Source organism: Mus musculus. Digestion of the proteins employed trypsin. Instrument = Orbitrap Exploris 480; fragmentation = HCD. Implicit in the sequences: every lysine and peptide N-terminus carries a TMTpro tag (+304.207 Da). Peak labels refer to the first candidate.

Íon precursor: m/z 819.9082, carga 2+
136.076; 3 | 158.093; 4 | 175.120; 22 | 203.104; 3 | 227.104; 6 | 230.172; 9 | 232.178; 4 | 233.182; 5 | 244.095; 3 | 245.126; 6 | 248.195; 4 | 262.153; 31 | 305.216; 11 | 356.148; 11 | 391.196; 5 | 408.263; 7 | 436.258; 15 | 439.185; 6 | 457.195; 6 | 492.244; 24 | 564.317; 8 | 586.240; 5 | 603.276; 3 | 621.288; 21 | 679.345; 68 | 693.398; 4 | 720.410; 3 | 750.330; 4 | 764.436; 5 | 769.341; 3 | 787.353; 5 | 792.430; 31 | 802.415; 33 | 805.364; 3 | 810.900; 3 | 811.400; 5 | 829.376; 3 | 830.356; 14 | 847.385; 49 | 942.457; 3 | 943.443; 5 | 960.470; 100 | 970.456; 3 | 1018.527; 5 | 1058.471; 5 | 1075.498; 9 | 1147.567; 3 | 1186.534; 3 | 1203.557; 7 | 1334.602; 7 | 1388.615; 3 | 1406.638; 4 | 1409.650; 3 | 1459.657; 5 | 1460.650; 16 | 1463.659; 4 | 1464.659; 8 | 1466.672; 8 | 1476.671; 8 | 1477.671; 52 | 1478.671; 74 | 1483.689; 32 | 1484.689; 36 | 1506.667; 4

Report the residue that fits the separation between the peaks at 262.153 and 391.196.
The peaks are 129.043 apart, matching glutamate (E) with residue mass 129.043.

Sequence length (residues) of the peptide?
Residue count: 11.

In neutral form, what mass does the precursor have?
From (m/z − 1.00728) × 2 we get 1637.802 Da.

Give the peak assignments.
960.470 y8; 679.345 b3; 847.385 y7; 792.430 b4; 262.153 y2; 492.244 y4; 175.120 y1; 621.288 y5; 436.258 b1; 830.356 y7-NH3; 305.216 intact tag; 356.148 int PEE; 1075.498 y9; 564.317 b2; 1203.557 y10; 408.263 a1; 245.126 y2-NH3; 227.104 int PE; 457.195 int PEET; 1018.527 b6; 1058.471 y9-NH3; 943.443 y8-NH3; 764.436 a4; 811.400 precursor-NH3 2+; 391.196 y3; 586.240 int PEETE; 158.093 y1-NH3; 750.330 y6; 810.900 precursor-H2O 2+; 1186.534 y10-NH3; 942.457 y8-H2O; 244.095 int QD; 603.276 y5-H2O; 829.376 y7-H2O; 1147.567 b7

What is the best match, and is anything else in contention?
MQDIPEETESR
Certainty: almost certain
Other possibilities: -

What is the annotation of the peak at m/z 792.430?
m/z 792.430 is due to b4, that is, the first 4 residues (MQDI), charge 1+.

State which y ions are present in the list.
y1, y2, y3, y4, y5, y6, y7, y8, y9 and y10.

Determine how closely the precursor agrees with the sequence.
Theoretical m/z = 819.9018, thus error = +7.7 ppm.